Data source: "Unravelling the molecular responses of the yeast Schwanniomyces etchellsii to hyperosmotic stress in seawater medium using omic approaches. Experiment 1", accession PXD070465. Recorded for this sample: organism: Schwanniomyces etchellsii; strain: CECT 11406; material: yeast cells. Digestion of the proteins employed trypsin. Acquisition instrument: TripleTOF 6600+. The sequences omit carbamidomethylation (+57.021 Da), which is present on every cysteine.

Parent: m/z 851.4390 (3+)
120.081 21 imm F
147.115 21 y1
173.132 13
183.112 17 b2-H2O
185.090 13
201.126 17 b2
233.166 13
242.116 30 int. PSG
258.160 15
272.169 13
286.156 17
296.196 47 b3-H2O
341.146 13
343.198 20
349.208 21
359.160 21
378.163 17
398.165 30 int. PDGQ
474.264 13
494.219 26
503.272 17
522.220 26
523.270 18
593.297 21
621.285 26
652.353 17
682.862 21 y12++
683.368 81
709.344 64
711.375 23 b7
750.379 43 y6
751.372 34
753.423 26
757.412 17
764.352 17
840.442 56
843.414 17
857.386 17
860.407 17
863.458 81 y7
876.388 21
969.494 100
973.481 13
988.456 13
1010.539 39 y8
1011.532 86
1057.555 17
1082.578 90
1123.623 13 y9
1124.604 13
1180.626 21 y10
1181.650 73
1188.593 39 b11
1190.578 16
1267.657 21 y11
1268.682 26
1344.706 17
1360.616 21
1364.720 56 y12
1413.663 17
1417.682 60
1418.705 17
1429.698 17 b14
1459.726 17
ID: VTLPDGQTFTQPSGLFINNEFVK, probability 90%
Elemental formula: C117H178N28O36 | Error: -0.3 ppm | Bond coverage: 10 of 22 | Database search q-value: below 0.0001 | Stretches of unproven order: V1-T2, L3-Q7, T8-Q11, N18-V22